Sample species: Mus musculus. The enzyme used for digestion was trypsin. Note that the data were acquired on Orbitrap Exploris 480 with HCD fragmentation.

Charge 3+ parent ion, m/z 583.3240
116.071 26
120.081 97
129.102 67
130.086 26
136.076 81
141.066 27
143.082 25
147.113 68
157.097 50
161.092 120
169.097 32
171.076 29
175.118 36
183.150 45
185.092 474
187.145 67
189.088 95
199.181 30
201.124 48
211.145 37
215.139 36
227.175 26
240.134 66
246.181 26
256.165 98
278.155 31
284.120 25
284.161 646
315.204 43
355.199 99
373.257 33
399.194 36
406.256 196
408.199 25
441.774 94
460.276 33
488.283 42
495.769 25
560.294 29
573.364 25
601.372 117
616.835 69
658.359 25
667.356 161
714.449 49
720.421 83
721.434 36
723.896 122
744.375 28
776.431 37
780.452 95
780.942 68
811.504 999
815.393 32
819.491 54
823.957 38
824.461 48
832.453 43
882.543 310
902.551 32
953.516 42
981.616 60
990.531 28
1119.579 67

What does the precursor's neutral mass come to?
Taking the proton mass 1.00728 off the m/z and then multiplying by 3 gives 1746.950 Da.

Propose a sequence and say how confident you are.
TSLLTLEDVKQELMK
Estimated confidence: very strong, 99%

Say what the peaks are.
147.11 (y1) | 278.16 (y2) | 776.43 (y6) | 990.53 (y8) | 495.77 (y8 2+) | 1119.58 (y9) | 560.29 (y9 2+) | 616.84 (y10 2+) | 667.36 (y11 2+) | 723.90 (y12 2+) | 780.45 (y13 2+) | 823.96 (y14 2+) | 189.09 (b2) | 129.10 (y1-H2O) | 130.09 (y1-NH3) | 658.36 (y11-H2O 2+) | 171.08 (b2-H2O) | 284.16 (b3-H2O) | 161.09 (a2) | 824.46 (y14 2+ isotope)

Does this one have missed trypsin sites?
Total missed: 1 (after K10).

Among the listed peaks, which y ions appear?
y1, y2, y6, y8, y9, y10, y11, y12, y13 and y14.

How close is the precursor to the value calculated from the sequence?
Compared with the calculated m/z (583.3219), the error amounts to +3.7 ppm.